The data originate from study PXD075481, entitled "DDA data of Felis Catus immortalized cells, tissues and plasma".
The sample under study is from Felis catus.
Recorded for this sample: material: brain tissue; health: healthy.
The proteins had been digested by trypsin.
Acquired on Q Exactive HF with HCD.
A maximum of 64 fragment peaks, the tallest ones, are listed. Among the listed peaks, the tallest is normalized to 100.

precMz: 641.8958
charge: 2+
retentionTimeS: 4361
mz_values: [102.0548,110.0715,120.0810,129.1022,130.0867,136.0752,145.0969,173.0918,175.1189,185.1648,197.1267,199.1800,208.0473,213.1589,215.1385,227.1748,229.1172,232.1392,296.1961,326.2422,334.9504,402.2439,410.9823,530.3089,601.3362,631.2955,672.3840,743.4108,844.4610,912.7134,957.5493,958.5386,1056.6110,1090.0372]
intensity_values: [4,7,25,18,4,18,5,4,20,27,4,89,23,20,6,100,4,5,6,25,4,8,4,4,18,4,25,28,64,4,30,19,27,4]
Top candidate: IIVLTAAAQGIGR (99%)
PTMs: none | Chemical formula: C57H103N17O16 | Cleavages seen: 10 of 12 | Protein match: Dehydrogenase/reductase SDR family member 6 (BDH2, A0ABI8A0G2) | Observed mass: 1281.777 Da | Order not fixed by the main ion series: G10-I11
Interpreted peaks:
- y1, 175.1189
- y2, 232.1392
- y4, 402.2439
- y5, 530.3089
- y6, 601.3362
- y7, 672.3840
- y8, 743.4108
- y9, 844.4610
- y10, 957.5493
- y11, 1056.6110
- b2, 227.1748
- b3, 326.2422
- a2, 199.1800
- int TA-CO, 145.0969
- int TA, 173.0918
- int IV-CO, 185.1648
- int LT-H2O, 197.1267
- int IV, 213.1589
- int LT, 215.1385